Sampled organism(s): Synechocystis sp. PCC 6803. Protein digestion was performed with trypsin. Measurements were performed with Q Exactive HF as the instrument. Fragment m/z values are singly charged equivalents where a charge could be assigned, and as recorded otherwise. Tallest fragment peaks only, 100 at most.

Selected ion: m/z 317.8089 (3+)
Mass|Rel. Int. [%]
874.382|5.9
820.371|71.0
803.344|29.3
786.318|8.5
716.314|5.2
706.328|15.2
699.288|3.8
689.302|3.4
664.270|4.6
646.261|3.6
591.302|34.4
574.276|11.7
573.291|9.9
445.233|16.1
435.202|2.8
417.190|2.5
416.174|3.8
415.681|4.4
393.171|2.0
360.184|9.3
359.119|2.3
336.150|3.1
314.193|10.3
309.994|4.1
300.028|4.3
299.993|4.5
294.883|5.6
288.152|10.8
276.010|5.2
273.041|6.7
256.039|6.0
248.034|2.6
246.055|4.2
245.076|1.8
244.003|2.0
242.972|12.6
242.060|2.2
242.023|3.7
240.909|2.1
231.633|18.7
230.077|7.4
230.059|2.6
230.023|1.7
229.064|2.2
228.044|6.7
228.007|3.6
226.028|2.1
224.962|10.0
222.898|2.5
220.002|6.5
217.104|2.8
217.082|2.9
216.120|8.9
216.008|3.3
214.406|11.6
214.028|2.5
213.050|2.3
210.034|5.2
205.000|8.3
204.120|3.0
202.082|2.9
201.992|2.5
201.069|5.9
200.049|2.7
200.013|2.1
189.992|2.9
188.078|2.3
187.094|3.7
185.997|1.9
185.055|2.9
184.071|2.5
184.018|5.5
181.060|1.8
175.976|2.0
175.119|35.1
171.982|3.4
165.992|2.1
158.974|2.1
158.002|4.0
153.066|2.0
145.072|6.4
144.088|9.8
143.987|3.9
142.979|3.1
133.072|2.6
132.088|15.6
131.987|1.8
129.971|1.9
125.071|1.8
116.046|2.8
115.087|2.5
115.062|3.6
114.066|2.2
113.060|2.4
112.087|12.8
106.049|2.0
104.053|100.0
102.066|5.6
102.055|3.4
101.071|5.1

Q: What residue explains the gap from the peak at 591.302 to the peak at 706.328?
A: Gap: 115.026 | Match: aspartate (D) | Residue mass: 115.027

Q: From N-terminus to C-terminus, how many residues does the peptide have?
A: 7 residues long.

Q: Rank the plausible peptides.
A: MNDEMRR
Certainty: high
Alternatives: none in contention

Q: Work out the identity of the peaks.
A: M immonium = 104.053, y(6) = 820.371, y(1) = 175.119, y(4) = 591.302, y(6)-NH3 = 803.344, y(3) 2+ = 231.633, y(3)-NH3 = 445.233, y(5) = 706.328, R-NH3 immonium = 112.087, y(4)-NH3 = 574.276, y(2)-NH3 = 314.193, y(4)-H2O = 573.291, internal ND = 230.077, E immonium = 102.055, y(5)-NH3 = 689.302, internal DE-CO = 217.082, internal ND-CO = 202.082, internal EMR = 417.190, internal NDE = 359.119, b(2)-NH3 = 229.064, internal DE = 245.076

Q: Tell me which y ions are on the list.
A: y1, y3, y4, y5 and y6.

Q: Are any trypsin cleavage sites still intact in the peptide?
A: Uncut after R6; total 1.

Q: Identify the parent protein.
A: Phycobilisome 8.9 kDa linker polypeptide, phycocyanin-associated, rod (cpcD, P73202), residues 55 to 61.